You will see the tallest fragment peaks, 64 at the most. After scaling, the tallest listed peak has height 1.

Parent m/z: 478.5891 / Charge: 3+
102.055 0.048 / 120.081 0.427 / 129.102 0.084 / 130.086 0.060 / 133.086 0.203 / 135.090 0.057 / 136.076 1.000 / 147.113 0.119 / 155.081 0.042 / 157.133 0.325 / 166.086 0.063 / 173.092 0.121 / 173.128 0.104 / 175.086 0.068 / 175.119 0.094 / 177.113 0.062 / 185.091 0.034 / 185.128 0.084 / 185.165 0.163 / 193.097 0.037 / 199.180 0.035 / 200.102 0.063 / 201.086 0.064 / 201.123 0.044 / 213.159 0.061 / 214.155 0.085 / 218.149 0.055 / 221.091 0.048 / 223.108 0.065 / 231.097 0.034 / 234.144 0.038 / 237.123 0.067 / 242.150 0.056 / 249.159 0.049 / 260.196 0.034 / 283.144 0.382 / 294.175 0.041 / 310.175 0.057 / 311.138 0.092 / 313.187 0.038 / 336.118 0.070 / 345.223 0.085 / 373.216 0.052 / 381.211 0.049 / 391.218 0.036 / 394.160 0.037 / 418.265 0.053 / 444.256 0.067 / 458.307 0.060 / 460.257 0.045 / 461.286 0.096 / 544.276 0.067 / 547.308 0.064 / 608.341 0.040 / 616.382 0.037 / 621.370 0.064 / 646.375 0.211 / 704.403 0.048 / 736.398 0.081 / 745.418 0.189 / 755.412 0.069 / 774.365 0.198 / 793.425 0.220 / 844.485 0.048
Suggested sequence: RPHLTVFGTDYK (prob. 90%)
Modifications: none
Precursor mass error: -0.6 ppm
Bond coverage: 3 of 11
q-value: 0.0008
Observed mass: 1432.745 Da
Peak assignments:
| m/z | ion |
|---|---|
| 136.076 | immonium Y |
| 120.081 | immonium F |
| 147.113 | y1 |
| 129.102 | y1-18 |
| 130.086 | y1-17 |
| 310.175 | y2 |
| 373.216 | b3-18 |
| 294.175 | b5-18^2+ |
| 391.218 | b3 |

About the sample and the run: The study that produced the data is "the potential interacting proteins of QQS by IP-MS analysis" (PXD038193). Origin (species): Arabidopsis thaliana. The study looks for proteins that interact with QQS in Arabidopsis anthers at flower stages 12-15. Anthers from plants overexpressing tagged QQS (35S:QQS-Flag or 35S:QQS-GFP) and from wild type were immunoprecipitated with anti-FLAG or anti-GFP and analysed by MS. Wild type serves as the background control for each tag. Anthers at flower stages 12-15 were collected; proteins were immunoprecipitated via the FLAG or GFP tag and analysed by LC-MS/MS on an LTQ instrument. Sample details: material: anthers; time: flower stage 12-15; genotype: wild type; extract: anti-FLAG immunoprecipitation. Proteins were subjected to digestion with trypsin. The spectra come from LTQ, and fragmentation was by HCD.